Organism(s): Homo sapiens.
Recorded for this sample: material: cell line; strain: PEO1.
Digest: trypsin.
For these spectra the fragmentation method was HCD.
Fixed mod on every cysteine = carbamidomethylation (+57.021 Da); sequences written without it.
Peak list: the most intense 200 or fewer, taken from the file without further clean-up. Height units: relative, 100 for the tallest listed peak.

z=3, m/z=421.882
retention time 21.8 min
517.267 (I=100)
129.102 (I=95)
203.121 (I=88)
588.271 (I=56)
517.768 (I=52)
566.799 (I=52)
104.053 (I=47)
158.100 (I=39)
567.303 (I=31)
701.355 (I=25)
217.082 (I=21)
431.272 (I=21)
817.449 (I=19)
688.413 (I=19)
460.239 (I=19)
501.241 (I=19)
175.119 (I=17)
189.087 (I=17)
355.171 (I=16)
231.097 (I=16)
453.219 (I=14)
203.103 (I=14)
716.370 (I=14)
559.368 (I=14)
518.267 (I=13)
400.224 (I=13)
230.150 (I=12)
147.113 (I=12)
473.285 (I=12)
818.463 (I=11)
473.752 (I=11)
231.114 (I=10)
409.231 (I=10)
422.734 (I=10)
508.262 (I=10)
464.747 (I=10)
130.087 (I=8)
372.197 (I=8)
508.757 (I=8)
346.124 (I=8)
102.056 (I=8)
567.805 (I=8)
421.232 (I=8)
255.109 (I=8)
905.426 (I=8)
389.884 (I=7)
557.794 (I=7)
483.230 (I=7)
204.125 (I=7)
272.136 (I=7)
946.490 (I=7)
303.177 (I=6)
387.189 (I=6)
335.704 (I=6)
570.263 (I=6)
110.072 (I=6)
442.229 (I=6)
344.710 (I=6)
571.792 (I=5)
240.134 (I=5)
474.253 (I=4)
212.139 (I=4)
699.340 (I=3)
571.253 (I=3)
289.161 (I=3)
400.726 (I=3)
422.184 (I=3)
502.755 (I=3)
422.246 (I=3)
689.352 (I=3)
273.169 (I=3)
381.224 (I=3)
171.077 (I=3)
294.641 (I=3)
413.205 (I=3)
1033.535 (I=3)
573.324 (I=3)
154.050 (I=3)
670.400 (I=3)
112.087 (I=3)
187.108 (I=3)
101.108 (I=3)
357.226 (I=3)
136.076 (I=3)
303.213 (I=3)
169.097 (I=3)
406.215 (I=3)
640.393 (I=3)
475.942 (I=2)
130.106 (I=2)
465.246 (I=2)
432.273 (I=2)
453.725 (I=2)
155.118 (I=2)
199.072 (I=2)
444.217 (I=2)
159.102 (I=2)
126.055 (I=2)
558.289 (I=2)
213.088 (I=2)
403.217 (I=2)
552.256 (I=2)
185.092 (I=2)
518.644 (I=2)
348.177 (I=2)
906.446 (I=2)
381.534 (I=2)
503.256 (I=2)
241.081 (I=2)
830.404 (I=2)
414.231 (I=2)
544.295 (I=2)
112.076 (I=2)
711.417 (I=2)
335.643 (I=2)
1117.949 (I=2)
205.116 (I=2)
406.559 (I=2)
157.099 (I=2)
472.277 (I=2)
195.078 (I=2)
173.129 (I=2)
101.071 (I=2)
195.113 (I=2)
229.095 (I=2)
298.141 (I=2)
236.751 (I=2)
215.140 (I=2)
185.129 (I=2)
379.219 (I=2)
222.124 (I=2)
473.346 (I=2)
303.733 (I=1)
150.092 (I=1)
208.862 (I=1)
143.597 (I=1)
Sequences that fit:
  MVSEEEKQRK (near certain, 99%)
Modified residues: none | Formula: C51H90N16O19S | Monoisotopic mass: 1262.6289 Da | Bond coverage: 9 of 9 | Protein: Coiled-coil domain-containing protein 43 (CCDC43, Q96MW1) | Species: Homo sapiens | Precursor neutral mass: 1262.624 Da | Order taken from the database: none
Peak assignments:
147.113  y1
303.213  y2
431.272  y3
559.368  y4
688.413  y5
344.710  y5 2+
817.449  y6
409.231  y6 2+
946.490  y7
473.752  y7 2+
1033.535  y8
517.267  y8 2+
566.799  y9 2+
231.114  b2
129.102  y1-H2O
130.087  y1-NH3
143.597  y2-NH3 2+
670.400  y5-H2O
335.704  y5-H2O 2+
400.224  y6-H2O 2+
464.747  y7-H2O 2+
508.262  y8-H2O 2+
508.757  y8-NH3 2+
557.794  y9-H2O 2+
558.289  y9-NH3 2+
203.121  a2
169.097  internal VS-H2O
187.108  internal VS
189.087  internal SE-CO
199.072  internal SE-H2O
217.082  internal SE
346.124  internal SEE
387.189  internal EEK
101.071  imm Q
101.108  imm K
102.056  imm E
104.053  imm M
112.087  imm R-NH3
130.106  y1-H2O iso1
204.125  a2 iso1
400.726  y6-H2O 2+ iso1
432.273  y3 iso1
465.246  y7-H2O 2+ iso1
474.253  y7 2+ iso1
517.768  y8 2+ iso1
518.267  y8 2+ iso2
567.303  y9 2+ iso1
567.805  y9 2+ iso2